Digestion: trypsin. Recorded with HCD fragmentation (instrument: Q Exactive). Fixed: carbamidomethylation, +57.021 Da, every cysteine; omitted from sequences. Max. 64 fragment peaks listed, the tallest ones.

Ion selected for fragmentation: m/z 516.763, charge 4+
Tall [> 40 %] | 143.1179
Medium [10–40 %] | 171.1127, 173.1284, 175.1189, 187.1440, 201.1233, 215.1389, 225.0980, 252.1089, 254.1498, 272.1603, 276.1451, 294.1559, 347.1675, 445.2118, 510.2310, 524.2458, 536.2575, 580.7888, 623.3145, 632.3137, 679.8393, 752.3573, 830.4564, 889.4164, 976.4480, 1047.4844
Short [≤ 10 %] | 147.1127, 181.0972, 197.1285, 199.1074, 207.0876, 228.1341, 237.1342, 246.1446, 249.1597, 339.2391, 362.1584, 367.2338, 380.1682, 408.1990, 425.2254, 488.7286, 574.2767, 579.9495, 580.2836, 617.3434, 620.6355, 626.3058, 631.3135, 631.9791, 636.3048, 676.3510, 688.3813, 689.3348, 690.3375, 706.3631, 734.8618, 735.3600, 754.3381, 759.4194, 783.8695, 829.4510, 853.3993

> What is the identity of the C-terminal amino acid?
Arginine, symbol R.

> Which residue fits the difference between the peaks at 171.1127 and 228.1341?
It works out to 57.0214, which fits glycine (G) (residue mass 57.0215).

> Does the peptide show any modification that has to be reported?
Yes. On the peptide: deamidation on Q14.

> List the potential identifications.
1. GLGVHNQPTLASHQ[+0.9840]IYGDR, 99%

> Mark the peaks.
143.1179 a2 | 171.1127 b2 | 175.1189 y1 | 181.0972 internal PT-H2O | 187.1440 internal TL-CO | 197.1285 internal TL-H2O | 199.1074 internal PT | 207.0876 internal SH-H2O | 215.1389 internal TL | 225.0980 internal SH | 228.1341 b3 | 237.1342 internal VH | 252.1089 internal HN | 254.1498 internal LAS-H2O | 272.1603 internal LAS | 294.1559 internal GVH | 347.1675 y3 | 380.1682 internal HNQ | 408.1990 internal GVHN | 445.2118 y7^2 | 488.7286 y8^2 | 510.2310 y4 | 524.2458 y9^2 | 579.9495 y15^3 | 580.2836 y15^3 13C | 580.7888 y10^2 | 623.3145 y5 | 631.3135 y11^2 | 631.9791 y17^3 | 632.3137 y17^3 13C | 679.8393 y12^2 | 689.3348 b7-NH3 | 706.3631 b7 | 734.8618 y13-H2O^2 | 735.3600 y13-NH3^2 | 752.3573 y6 | 889.4164 y7 | 976.4480 y8 | 1047.4844 y9

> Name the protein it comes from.
Coenzyme F420 hydrogenase subunit alpha (frhA, P19496, Methanothermobacter thermautotrophicus), residues 201 to 219.

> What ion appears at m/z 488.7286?
The signal at m/z 488.7286 is annotated y8^2: the last 8 residues (SHQIYGDR), charge 2+.